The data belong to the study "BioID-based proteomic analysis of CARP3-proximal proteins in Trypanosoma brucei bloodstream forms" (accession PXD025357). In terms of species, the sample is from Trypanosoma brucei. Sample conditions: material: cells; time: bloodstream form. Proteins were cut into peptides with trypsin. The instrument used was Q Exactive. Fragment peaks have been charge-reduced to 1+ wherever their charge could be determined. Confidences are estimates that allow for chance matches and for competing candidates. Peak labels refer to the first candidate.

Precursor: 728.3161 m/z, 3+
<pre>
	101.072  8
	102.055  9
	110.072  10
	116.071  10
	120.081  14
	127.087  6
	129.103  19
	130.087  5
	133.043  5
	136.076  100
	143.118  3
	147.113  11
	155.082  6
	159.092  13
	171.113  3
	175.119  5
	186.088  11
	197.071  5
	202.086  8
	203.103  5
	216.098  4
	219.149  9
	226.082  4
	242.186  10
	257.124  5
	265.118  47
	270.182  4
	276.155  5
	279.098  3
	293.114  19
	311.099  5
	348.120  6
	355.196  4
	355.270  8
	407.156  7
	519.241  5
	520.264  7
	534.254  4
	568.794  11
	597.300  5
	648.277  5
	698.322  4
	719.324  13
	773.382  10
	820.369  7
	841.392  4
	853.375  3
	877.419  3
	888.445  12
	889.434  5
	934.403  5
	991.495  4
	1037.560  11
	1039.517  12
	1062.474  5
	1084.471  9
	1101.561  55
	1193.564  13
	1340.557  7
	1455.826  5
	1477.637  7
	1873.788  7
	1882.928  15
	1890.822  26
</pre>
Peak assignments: 147.113 [y1+ +K], 276.155 [y2+ +E], 203.103 [y3++ +E], 519.241 [y4+ +N], 648.277 [y5+ +E], 719.324 [y6+ +A], 820.369 [y7+ +T], 934.403 [y8+ +N], 1062.474 [y9+ +Q], 1477.637 [y12+ +HFM], 853.375 [y14++ +VE], 1890.822 [y16+ +NA], 293.114 [b2+ +YE], 407.156 [b3+ +N], 129.103 [y1-H2O+], 130.087 [y1-NH3+], 1873.788 [y16-NH3+], 265.118 [a2+], 143.118 [int(AV-CO)], 171.113 [int(AV)], 186.088 [int(NA)], 216.098 [int(NT)], 101.072 [Q immonium], 102.055 [E immonium], 110.072 [H immonium], 120.081 [F immonium], 136.076 [Y immonium]
Proposed sequence: YENAVEHFMQNTAENEEK [99%]
Modifications: none
Molecular formula: C92H135N25O35S
Error: -0.4 ppm
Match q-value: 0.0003
Taxon: Trypanosoma brucei
Measured neutral mass: 2181.926 Da
Stretches of unproven order: Y1-E2, V5-E6, H7-M9